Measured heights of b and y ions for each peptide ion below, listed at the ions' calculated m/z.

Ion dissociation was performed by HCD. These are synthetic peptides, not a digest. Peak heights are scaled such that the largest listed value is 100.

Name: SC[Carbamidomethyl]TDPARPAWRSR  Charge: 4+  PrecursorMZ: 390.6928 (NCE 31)
772.421  0.7 <y(6)+>,
656.847  1.2 <y(11)++>,
606.323  2.4 <y(10)++>,
548.810  15.2 <y(9)++>,
500.283  0.8 <y(8)++>,
491.577  10.2 <y(12)+++>,
464.765  0.6 <y(7)++>,
464.145  0.3 <b(4)+>,
438.234  27.2 <y(11)+++>,
404.551  4.7 <y(10)+++>,
386.714  3.6 <y(6)++>,
366.209  100.0 <y(9)+++>,
338.188  0.5 <y(5)++>,
333.858  1.0 <y(8)+++>,
310.179  0.6 <y(7)+++>,
262.151  1.2 <y(2)+>,
258.145  0.3 <y(6)+++>,
248.070  3.9 <b(2)+>,
175.119  5.4 <y(1)+>

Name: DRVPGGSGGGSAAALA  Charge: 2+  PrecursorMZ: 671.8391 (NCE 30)
1140.539  62.6 <b(14)+>,
1069.502  18.7 <b(13)+>,
998.465  12.6 <b(12)+>,
972.474  4.0 <y(13)+>,
927.428  5.8 <b(11)+>,
840.396  3.2 <b(10)+>,
783.374  2.5 <b(9)+>,
726.353  2.0 <b(8)+>,
669.331  3.2 <b(7)+>,
627.315  16.0 <b(15)++>,
582.299  4.0 <b(6)+>,
570.773  73.7 <b(14)++>,
535.255  100.0 <b(13)++>,
525.278  2.7 <b(5)+>,
499.736  49.8 <b(12)++>,
464.218  15.2 <b(11)++>,
420.702  5.0 <b(10)++>,
392.191  1.0 <b(9)++>,
371.204  21.8 <b(3)+>,
345.213  1.5 <y(4)+>,
274.176  4.9 <y(3)+>,
272.135  5.9 <b(2)+>,
203.139  34.4 <y(2)+>

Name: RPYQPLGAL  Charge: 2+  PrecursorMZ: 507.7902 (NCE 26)
883.478  92.2 <b(8)+>,
812.441  92.4 <b(7)+>,
761.419  0.5 <y(7)+>,
755.420  76.6 <b(6)+>,
642.336  2.0 <b(5)+>,
598.356  1.9 <y(6)+>,
545.283  100.0 <b(4)+>,
470.297  39.3 <y(5)+>,
442.243  81.7 <b(8)++>,
417.224  5.9 <b(3)+>,
406.724  60.5 <b(7)++>,
378.214  12.9 <b(6)++>,
373.245  1.7 <y(4)+>,
321.672  30.6 <b(5)++>,
273.145  14.8 <b(4)++>,
260.160  16.2 <y(3)+>,
254.161  9.6 <b(2)+>,
203.139  34.8 <y(2)+>,
132.102  70.8 <y(1)+>

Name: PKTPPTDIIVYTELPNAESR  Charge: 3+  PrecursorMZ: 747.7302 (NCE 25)
1568.857  5.5 <b(14)+>,
1455.773  6.4 <b(13)+>,
1278.632  9.2 <y(11)+>,
1179.564  29.2 <y(10)+>,
1062.619  15.6 <b(10)+>,
1016.501  23.9 <y(9)+>,
963.551  11.9 <b(9)+>,
957.994  6.1 <y(17)++>,
915.453  24.0 <y(8)+>,
850.467  7.8 <b(8)+>,
786.410  22.5 <y(7)+>,
784.932  17.4 <b(14)++>,
737.383  2.4 <b(7)+>,
728.390  22.6 <b(13)++>,
673.326  100.0 <y(6)+>,
663.869  7.4 <b(12)++>,
613.345  3.1 <b(11)++>,
590.286  2.8 <y(10)++>,
531.813  16.7 <b(10)++>,
482.279  12.3 <b(9)++>,
425.737  8.1 <b(8)++>,
393.709  1.9 <y(7)++>,
369.195  1.9 <b(7)++>,
337.167  14.6 <y(6)++>,
327.203  1.5 <b(3)+>,
262.151  1.8 <y(2)+>,
226.155  6.6 <b(2)+>

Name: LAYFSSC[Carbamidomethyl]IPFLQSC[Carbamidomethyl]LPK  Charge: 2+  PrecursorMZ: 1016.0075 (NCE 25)
1846.887  0.3 <y(15)+>,
1787.849  0.8 <b(15)+>,
1683.823  2.7 <y(14)+>,
1674.766  0.3 <b(14)+>,
1536.755  11.5 <y(13)+>,
1514.735  0.2 <b(13)+>,
1449.723  9.1 <y(12)+>,
1427.703  1.0 <b(12)+>,
1362.691  8.1 <y(11)+>,
1299.644  1.0 <b(11)+>,
1202.660  11.4 <y(10)+>,
1186.560  1.0 <b(10)+>,
1089.576  100.0 <y(9)+>,
1039.492  0.5 <b(9)+>,
992.523  2.6 <y(8)+>,
942.439  13.2 <b(8)+>,
923.947  2.9 <y(15)++>,
845.455  5.0 <y(7)+>,
842.415  2.9 <y(14)++>,
829.355  8.5 <b(7)+>,
768.881  0.8 <y(13)++>,
732.371  9.7 <y(6)+>,
725.365  0.3 <y(12)++>,
681.849  0.3 <y(11)++>,
669.324  2.2 <b(6)+>,
604.312  11.7 <y(5)+>,
582.292  3.3 <b(5)+>,
545.292  1.0 <y(9)++>,
517.280  2.5 <y(4)+>,
495.260  4.9 <b(4)+>,
357.250  2.8 <y(3)+>,
348.192  17.2 <b(3)+>,
244.166  17.3 <y(2)+>,
185.128  3.0 <b(2)+>,
147.113  0.6 <y(1)+>

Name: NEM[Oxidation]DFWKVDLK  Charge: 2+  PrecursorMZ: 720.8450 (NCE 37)
1197.597  1.7 <y(9)+>,
1181.493  2.8 <b(9)+>,
1066.466  0.7 <b(8)+>,
1050.562  11.0 <y(8)+>,
935.535  11.6 <y(7)+>,
839.303  2.1 <b(6)+>,
788.466  21.2 <y(6)+>,
663.824  1.2 <y(10)++>,
653.224  6.2 <b(5)+>,
602.387  29.7 <y(5)+>,
599.302  2.6 <y(9)++>,
525.785  1.9 <y(8)++>,
506.155  13.1 <b(4)+>,
474.292  29.7 <y(4)+>,
468.271  4.5 <y(7)++>,
391.128  8.1 <b(3)+>,
375.224  32.6 <y(3)+>,
260.197  100.0 <y(2)+>,
244.093  32.7 <b(2)+>,
147.113  72.4 <y(1)+>

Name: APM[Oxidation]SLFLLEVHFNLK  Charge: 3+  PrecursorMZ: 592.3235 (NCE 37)
1259.715  24.3 <y(10)+>,
1112.646  36.7 <y(9)+>,
999.562  83.5 <y(8)+>,
886.478  84.1 <y(7)+>,
776.401  17.9 <b(7)+>,
757.436  61.5 <y(6)+>,
730.419  5.2 <y(12)++>,
663.317  20.3 <b(6)+>,
658.367  100.0 <y(5)+>,
630.361  11.5 <y(10)++>,
556.827  5.8 <y(9)++>,
521.308  84.8 <y(4)+>,
516.249  14.1 <b(5)+>,
500.285  27.3 <y(8)++>,
443.743  3.2 <y(7)++>,
403.165  4.8 <b(4)+>,
379.221  19.7 <y(6)++>,
374.240  46.1 <y(3)+>,
329.687  48.9 <y(5)++>,
316.133  5.6 <b(3)+>,
261.158  27.8 <y(4)++>,
260.197  18.1 <y(2)+>,
169.097  18.2 <b(2)+>,
147.113  32.0 <y(1)+>

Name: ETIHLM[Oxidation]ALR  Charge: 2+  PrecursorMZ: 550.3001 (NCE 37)
869.503  5.9 <y(7)+>,
812.397  2.4 <b(7)+>,
756.419  43.9 <y(6)+>,
619.360  68.0 <y(5)+>,
594.325  6.8 <b(5)+>,
506.276  31.1 <y(4)+>,
481.241  17.0 <b(4)+>,
378.713  100.0 <y(6)++>,
359.240  27.4 <y(3)+>,
310.183  7.7 <y(5)++>,
288.203  8.7 <y(2)+>,
231.098  32.3 <b(2)+>,
175.119  51.1 <y(1)+>

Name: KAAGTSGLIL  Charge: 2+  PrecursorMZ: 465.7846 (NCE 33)
799.467  21.4 <b(9)+>,
686.383  100.0 <b(8)+>,
573.299  31.9 <b(7)+>,
516.278  1.7 <b(6)+>,
429.246  2.6 <b(5)+>,
343.695  1.0 <b(8)++>,
328.198  1.0 <b(4)+>,
287.153  0.9 <b(7)++>,
271.176  2.5 <b(3)+>,
245.186  19.1 <y(2)+>,
200.139  0.7 <b(2)+>,
132.102  45.5 <y(1)+>

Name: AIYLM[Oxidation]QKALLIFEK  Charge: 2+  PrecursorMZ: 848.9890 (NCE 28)
1550.865  10.2 <b(13)+>,
1512.849  8.6 <y(12)+>,
1349.786  11.8 <y(11)+>,
1274.754  23.2 <b(11)+>,
1236.702  28.0 <y(10)+>,
1161.670  20.9 <b(10)+>,
1089.667  24.8 <y(9)+>,
1048.586  30.1 <b(9)+>,
961.608  26.1 <y(8)+>,
935.502  11.6 <b(8)+>,
833.513  35.0 <y(7)+>,
813.470  6.8 <y(13)++>,
762.476  14.2 <y(6)+>,
756.928  71.3 <y(12)++>,
736.370  11.7 <b(6)+>,
675.397  32.8 <y(11)++>,
649.392  18.2 <y(5)+>,
637.881  8.4 <b(11)++>,
618.855  16.3 <y(10)++>,
608.311  11.0 <b(5)+>,
581.339  16.5 <b(10)++>,
536.308  37.5 <y(4)+>,
524.797  10.0 <b(9)++>,
461.276  13.9 <b(4)+>,
423.224  100.0 <y(3)+>,
348.192  55.4 <b(3)+>,
276.155  41.9 <y(2)+>,
185.128  24.1 <b(2)+>,
147.113  37.8 <y(1)+>

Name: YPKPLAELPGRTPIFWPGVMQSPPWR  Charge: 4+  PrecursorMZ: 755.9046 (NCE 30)
1680.947  0.8 <b(15)+>,
1154.578  39.9 <y(10)+>,
1126.108  4.9 <b(20)++>,
1060.588  19.6 <b(19)++>,
1057.525  23.6 <y(9)+>,
1055.046  6.0 <y(18)++>,
1011.054  33.2 <b(18)++>,
1000.503  8.6 <y(8)+>,
934.017  90.8 <b(16)++>,
912.519  21.5 <b(8)+>,
901.435  59.2 <y(7)+>,
840.977  100.0 <b(15)++>,
799.435  14.0 <b(7)+>,
770.394  54.6 <y(6)+>,
767.443  31.6 <b(14)++>,
670.832  6.2 <y(11)++>,
670.392  3.9 <b(6)+>,
662.375  3.8 <b(12)++>,
655.365  0.8 <b(17)+++>,
642.336  77.0 <y(5)+>,
623.014  2.5 <b(16)+++>,
599.355  3.5 <b(5)+>,
577.792  62.8 <y(10)++>,
555.304  77.3 <y(4)+>,
486.271  0.7 <b(4)+>,
458.251  14.1 <y(3)+>,
456.763  4.6 <b(8)++>,
451.221  4.5 <y(7)++>,
400.221  1.4 <b(7)++>,
389.218  22.8 <b(3)+>,
385.701  1.0 <y(6)++>,
361.198  1.3 <y(2)+>,
321.672  1.0 <y(5)++>,
278.156  14.8 <y(4)++>,
261.123  7.7 <b(2)+>,
175.119  9.9 <y(1)+>